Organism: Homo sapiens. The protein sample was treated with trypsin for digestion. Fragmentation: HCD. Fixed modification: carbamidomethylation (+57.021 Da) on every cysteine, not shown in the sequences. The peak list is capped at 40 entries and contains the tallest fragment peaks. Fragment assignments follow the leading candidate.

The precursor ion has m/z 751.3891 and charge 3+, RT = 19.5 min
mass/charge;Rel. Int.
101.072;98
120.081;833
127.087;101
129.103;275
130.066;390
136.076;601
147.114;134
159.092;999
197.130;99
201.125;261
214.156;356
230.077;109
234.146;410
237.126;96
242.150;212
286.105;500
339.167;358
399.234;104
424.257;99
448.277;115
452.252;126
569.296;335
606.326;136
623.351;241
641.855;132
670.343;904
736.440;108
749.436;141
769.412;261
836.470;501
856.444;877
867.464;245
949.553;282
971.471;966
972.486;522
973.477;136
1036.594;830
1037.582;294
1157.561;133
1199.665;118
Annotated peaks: 147.114 is y1 +K; 234.146 is y2 +S; 569.296 is y5 +STF; 670.343 is y6 +T; 769.412 is y7 +V; 856.444 is y8 +S; 971.471 is y9 +D; 1157.561 is y10 +W; 242.150 is b2 +QL; 129.103 is y1-H2O; 339.167 is b3-NH3; 452.252 is b4-NH3; 623.351 is b5-NH3; 736.440 is b6-NH3; 101.072 is a1; 214.156 is a2; 201.125 is VT internal; 230.077 is DN internal; 399.234 is NLK[+43.0058] internal; 120.081 is imm(F); 159.092 is imm(W)
Peptide matches:
1. QLNLK[+43.0058]LLDNWDSVTSTFSK (95%)
Mods: carbamylation on K5
Elemental formula: C100H158N26O33
Calculated mass: 2251.1485 Da
Explained intensity: 60%
Protein's organism: Homo sapiens
Stretches of unproven order: Q1-L2, N3-N9, S15-F17